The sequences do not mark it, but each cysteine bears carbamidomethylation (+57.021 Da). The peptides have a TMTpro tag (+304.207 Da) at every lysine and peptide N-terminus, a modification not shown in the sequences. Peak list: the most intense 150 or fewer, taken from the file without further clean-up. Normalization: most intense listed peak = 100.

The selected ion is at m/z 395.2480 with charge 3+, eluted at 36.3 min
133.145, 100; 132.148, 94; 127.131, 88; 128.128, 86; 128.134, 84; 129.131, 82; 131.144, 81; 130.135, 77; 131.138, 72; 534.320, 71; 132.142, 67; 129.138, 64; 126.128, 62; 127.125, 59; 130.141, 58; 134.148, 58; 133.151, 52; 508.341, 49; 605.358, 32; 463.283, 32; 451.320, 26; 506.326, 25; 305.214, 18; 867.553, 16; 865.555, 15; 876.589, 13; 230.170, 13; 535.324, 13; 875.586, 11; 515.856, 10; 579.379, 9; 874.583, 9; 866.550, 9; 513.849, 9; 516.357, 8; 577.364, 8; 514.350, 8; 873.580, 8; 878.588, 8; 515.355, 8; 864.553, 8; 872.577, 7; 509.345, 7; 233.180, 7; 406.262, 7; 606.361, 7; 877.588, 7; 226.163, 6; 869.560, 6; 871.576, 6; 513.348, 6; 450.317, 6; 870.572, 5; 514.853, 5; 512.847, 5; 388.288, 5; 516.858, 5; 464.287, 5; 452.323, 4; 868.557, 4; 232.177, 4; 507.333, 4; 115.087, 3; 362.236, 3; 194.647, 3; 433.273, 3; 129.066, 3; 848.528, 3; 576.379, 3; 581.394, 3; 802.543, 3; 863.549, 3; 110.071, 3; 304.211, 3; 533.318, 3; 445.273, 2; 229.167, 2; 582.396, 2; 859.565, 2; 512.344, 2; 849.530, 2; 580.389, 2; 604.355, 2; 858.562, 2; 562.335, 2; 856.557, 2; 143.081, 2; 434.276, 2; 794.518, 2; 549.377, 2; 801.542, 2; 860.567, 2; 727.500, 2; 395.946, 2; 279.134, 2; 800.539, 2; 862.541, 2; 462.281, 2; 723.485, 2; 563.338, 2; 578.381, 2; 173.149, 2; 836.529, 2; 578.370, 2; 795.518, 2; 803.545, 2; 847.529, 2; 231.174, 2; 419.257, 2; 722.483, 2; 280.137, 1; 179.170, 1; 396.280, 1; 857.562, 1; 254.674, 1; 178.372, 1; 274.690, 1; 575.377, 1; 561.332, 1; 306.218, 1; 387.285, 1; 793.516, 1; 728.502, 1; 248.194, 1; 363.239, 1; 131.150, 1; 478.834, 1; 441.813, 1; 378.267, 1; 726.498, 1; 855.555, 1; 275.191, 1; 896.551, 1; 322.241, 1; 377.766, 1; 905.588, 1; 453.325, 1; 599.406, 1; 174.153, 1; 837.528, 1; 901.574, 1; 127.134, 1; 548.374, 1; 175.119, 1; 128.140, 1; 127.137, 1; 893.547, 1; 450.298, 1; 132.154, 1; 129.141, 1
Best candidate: TGAAAGK
Confidence in the match: almost certain
PTMs: only the fixed ones
Calculated mass: 1182.7218 Da
Matched intensity: 81%
Protein match: Histone H1.3 (H1-3, P43277)
Position in protein: 27-33
Order taken from the database: none
Interpreted peaks:
- internal AA-CO, 115.09
- reporter, 126.13
- reporter, 127.13
- reporter, 127.13
- reporter, 127.13
- reporter, 127.14
- reporter, 128.13
- reporter, 128.13
- reporter, 128.14
- internal GA, 129.07
- reporter, 129.13
- reporter, 129.14
- reporter, 129.14
- reporter, 130.14
- reporter, 130.14
- reporter, 131.14
- reporter, 131.14
- reporter, 131.15
- reporter, 132.14
- reporter, 132.15
- reporter, 132.15
- reporter, 133.15
- reporter, 133.15
- reporter, 134.15
- internal AA, 143.08
- y1++, 226.16
- y2++, 254.67
- whole tag, 305.21
- whole tag M+1, 306.22
- a1, 378.27
- b1, 406.26
- b2-H2O, 445.27
- y1, 451.32
- y1 M+1, 452.32
- y1 M+2, 453.33
- b2, 463.28
- b2 M+1, 464.29
- a3, 506.33
- a3 M+1, 507.33
- y2, 508.34
- y2 M+1, 509.35
- b3, 534.32
- b3 M+1, 535.32
- a4, 577.36
- a4 M+1, 578.37
- y3, 579.38
- b4, 605.36
- b4 M+1, 606.36

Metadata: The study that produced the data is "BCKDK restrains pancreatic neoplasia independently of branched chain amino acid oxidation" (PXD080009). The specimen is from Mus musculus. Recorded for this sample: material: pancreas tissue; extract: phosphopeptide enrichment (Fe-NTA). The protease used was trypsin. MS/MS on Orbitrap Fusion Lumos, fragmentation by HCD.